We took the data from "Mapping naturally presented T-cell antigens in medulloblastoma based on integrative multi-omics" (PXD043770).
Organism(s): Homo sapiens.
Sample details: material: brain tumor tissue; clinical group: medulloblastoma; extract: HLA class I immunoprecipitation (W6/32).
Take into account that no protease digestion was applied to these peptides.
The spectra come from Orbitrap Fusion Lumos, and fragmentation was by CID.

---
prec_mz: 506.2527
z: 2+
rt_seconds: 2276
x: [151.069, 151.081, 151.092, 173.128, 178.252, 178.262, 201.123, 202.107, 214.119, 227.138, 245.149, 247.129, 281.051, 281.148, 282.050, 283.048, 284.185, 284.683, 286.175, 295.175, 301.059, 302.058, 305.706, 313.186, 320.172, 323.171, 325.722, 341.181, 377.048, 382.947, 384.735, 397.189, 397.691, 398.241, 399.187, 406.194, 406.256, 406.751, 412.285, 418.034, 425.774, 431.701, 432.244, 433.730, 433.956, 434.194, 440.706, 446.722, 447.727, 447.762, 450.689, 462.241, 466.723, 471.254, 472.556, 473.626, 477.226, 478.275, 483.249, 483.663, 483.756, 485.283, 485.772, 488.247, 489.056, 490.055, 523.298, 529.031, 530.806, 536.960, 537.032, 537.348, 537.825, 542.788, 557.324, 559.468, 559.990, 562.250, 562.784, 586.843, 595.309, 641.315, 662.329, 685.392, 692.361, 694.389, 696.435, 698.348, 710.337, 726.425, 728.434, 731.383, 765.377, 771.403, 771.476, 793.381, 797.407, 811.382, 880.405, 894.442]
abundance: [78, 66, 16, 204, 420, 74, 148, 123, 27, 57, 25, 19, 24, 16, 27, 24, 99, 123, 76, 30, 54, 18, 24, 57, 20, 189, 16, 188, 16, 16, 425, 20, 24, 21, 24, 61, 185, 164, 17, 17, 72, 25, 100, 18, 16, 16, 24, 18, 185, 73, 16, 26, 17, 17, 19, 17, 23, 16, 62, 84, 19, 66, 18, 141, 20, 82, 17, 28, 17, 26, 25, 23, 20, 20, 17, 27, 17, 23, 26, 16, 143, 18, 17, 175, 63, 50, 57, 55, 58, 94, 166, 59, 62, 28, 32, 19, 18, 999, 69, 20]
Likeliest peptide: TVTDYGKDL
Posterior probability: 0.99
Runners-up: none
PTMs: none | Calculated mass: 1010.4920 Da | Explained intensity: 29% | Backbone bonds with an ion: 6 of 8 | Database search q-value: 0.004 | Protein match: Apolipoprotein A-II (APOA2, P02652) | Location: 40-48 | Observed mass: 1010.491 Da | Residues the ladder does not order: T1-V2, G6-K7
Identified fragments:
247.129 y2
432.244 y4
595.309 y5
710.337 y6
811.382 y7
406.194 y7²⁺
201.123 b2
765.377 b7
880.405 b8
440.706 b8²⁺
397.189 y7-H2O²⁺
446.722 y8-H2O²⁺
399.187 b4-H2O
562.250 b5-H2O
431.701 b8-H2O²⁺
173.128 a2